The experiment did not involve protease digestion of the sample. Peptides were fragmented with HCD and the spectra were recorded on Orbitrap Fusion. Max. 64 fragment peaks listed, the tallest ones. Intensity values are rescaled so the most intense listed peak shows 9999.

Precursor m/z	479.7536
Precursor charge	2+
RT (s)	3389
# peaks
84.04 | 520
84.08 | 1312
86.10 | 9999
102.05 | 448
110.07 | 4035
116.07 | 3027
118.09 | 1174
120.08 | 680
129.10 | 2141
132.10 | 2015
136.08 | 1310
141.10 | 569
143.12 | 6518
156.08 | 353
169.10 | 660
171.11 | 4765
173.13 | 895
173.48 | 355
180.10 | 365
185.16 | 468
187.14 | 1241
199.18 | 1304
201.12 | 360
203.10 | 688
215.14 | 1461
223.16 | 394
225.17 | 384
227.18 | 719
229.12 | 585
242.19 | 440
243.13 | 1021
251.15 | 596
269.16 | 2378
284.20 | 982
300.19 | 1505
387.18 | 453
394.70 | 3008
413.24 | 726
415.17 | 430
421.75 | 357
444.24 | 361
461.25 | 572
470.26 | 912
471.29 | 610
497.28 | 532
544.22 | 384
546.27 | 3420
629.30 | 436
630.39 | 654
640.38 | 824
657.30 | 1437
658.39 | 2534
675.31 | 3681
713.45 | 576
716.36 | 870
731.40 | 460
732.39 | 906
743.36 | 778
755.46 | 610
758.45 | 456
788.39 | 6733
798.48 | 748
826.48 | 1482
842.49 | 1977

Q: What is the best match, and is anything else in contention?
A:
- AVLEGGYHL: high

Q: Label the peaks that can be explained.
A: 132.10 [y1], 269.16 [y2], 546.27 [y5], 675.31 [y6], 788.39 [y7], 394.70 [y7²⁺], 444.24 [y8²⁺], 171.11 [b2], 284.20 [b3], 413.24 [b4], 470.26 [b5], 251.15 [y2-H2O], 657.30 [y6-H2O], 143.12 [a2], 215.14 [int LE-CO], 243.13 [int LE], 415.17 [int GGYH], 84.04 [immonium E-H2O], 86.10 [immonium L/I], 102.05 [immonium E], 110.07 [immonium H], 136.08 [immonium Y]

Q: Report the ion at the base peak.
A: Ion immonium L/I is the peak at m/z 86.10: the immonium ion of leucine or isoleucine.

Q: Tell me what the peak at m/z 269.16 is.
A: For m/z 269.16, the assignment is y2: the last 2 residues (HL), charge 1+.

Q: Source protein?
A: Polyamine deacetylase HDAC10 (HDAC10, Q969S8), residues 299 to 307.